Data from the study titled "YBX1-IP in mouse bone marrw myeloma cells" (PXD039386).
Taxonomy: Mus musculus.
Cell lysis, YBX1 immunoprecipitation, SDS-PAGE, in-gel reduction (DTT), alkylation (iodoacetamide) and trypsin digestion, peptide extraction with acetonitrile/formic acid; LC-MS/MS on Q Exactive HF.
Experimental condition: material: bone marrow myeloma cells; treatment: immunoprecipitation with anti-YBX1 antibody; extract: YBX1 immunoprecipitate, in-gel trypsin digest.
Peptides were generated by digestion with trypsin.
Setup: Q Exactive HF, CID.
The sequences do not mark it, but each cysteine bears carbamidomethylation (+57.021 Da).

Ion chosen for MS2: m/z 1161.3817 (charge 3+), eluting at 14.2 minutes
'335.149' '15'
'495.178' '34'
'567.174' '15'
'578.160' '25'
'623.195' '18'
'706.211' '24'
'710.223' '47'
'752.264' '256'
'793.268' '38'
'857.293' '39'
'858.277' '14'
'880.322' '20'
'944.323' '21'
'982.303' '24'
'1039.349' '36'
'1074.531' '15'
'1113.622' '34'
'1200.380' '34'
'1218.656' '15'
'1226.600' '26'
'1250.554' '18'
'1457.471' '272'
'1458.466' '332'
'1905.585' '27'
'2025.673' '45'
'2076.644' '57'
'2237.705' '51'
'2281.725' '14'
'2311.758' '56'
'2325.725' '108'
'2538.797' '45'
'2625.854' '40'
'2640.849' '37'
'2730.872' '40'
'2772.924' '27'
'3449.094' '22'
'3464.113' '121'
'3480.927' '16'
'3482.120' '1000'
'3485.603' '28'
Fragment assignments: precursor 3482.120; y10 13C 1458.466; y10 1457.471; y5 752.264; y16 2076.644; b7 710.223; y20 2538.797; b19 2025.673; y21 2625.854; b24 2730.872; b8 857.293; y11^2 793.268; y3 495.178; y8 1200.380; y22 2772.924; y13 1905.585; int. PCCCQ 706.211; b9 944.323; y6 880.322; b6 623.195; y2 335.149
Peptide candidates:
* TGSCCGSFSSQSCGGGCCQPCCCQPCCCR 90%
Elemental formula: C124H196N46O50S11
Theoretical neutral mass: 3481.1136 Da
Share of listed intensity explained: 78%
Protein's organism: Mus musculus
Order not fixed by the main ion series: T1-G6, S10-C13, P20-C21, P25-C26, C28-R29